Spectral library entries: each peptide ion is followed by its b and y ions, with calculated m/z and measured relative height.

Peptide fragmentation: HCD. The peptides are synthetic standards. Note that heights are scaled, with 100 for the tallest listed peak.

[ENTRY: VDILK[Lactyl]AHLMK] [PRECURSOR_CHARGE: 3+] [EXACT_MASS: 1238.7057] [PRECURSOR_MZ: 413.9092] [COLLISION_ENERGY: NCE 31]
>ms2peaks
962.567 0.9 [b8]
912.534 88.3 [y7]
849.483 1.0 [b7]
799.449 100.0 [y6]
712.424 0.9 [b6]
641.387 1.7 [b5]
599.333 89.3 [y5]
570.826 31.7 [y9++]
528.296 28.1 [y4]
513.312 39.5 [y8++]
456.770 79.8 [y7++]
425.245 3.9 [b7++]
400.228 26.6 [y6++]
391.237 14.6 [y3]
328.187 5.5 [b3]
321.197 2.1 [b5++]
300.170 6.3 [y5++]
278.153 25.4 [y2]
264.652 1.4 [y4++]
215.103 46.7 [b2]
147.113 53.4 [y1]

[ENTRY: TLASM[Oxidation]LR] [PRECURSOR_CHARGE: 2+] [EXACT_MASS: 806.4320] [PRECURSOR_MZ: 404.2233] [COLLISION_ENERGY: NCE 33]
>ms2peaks
706.392 6.0 [y6]
593.308 100.0 [y5]
522.270 24.4 [y4]
435.238 3.2 [y3]
288.203 7.7 [y2]
286.176 0.9 [b3]
261.639 1.3 [y4++]
215.139 27.7 [b2]
175.119 62.7 [y1]

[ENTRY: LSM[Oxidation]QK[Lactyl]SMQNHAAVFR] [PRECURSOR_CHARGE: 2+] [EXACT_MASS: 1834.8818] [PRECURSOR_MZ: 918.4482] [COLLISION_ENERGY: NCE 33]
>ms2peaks
1488.738 12.2 [y12]
1360.679 33.9 [y11]
1160.563 100.0 [y10]
1073.531 34.0 [y9]
942.490 26.8 [y8]
818.390 5.0 [y13++]
814.432 32.8 [y7]
700.389 27.7 [y6]
680.843 8.9 [y11++]
563.330 34.2 [y5]
492.293 24.8 [y4]
476.217 12.9 [b4]
421.256 26.3 [y3]
348.159 5.7 [b3]
322.187 26.4 [y2]
201.123 9.2 [b2]
175.119 23.6 [y1]